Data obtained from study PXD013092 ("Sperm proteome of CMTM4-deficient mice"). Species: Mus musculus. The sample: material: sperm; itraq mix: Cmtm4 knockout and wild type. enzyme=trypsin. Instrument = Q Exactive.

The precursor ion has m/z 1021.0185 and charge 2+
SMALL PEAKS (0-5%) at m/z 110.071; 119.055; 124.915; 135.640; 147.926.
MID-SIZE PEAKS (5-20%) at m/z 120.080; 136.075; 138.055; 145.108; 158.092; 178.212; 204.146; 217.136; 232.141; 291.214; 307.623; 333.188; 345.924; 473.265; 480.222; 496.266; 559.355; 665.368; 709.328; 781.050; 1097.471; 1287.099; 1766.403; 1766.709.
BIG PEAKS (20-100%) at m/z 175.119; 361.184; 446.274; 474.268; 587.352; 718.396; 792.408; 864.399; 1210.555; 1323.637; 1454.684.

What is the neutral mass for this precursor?
(m/z − 1.00728) × 2 = 2040.022 Da.

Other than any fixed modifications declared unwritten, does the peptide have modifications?
Yes, modified as follows: an iTRAQ 4-plex tag on the N-terminus.

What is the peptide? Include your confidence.
[iTRAQ4plex]-SELLMIIQMETQSSMR
Confidence: 99%
Also possible: none

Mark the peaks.
175.119 = y_1, 480.222 = y_4, 709.328 = y_6, 1097.471 = y_9, 1210.555 = y_10, 1323.637 = y_11, 1454.684 = y_12, 232.141 = b_1, 361.184 = b_2, 474.268 = b_3, 587.352 = b_4, 718.396 = b_5, 158.092 = y_1-NH3, 204.146 = a_1, 333.188 = a_2, 446.274 = a_3, 559.355 = a_4, 145.108 = whole tag

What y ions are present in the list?
y1, y4, y6, y9, y10, y11 and y12.